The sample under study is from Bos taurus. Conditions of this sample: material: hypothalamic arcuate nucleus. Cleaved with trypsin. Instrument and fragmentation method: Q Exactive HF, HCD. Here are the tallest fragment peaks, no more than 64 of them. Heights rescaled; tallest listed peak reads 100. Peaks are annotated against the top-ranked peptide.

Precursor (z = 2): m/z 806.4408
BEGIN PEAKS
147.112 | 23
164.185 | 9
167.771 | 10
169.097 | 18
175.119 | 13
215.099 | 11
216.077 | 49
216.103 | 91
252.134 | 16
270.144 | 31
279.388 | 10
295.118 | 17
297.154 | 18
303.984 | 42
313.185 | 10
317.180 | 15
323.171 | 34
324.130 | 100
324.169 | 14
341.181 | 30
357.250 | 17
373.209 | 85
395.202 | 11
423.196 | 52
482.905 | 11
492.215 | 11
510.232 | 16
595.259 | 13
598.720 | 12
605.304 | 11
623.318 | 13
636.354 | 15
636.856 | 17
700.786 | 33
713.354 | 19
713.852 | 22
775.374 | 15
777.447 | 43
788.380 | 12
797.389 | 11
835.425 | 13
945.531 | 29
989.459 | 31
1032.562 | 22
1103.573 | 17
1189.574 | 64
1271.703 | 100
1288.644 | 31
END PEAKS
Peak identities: 147.112 [y1 +K] | 357.250 [y3 +PL] | 777.447 [y7] | 945.531 [y9 +PA] | 1032.562 [y10 +S] | 1271.703 [y13 +PAA] | 636.354 [y13^2] | 169.097 [b2 +PA] | 270.144 [b3 +T] | 341.181 [b4 +A] | 835.425 [b10] | 252.134 [b3-H2O] | 323.171 [b4-H2O] | 313.185 [a4] | 636.856 [y13^2 M+1]
Candidate peptides:
1) PATAPAASPAPPPEPLK: 0.99
Elemental formula: C74H118N18O22 | Bonds covered: 8 of 16 | Taxon: Bos taurus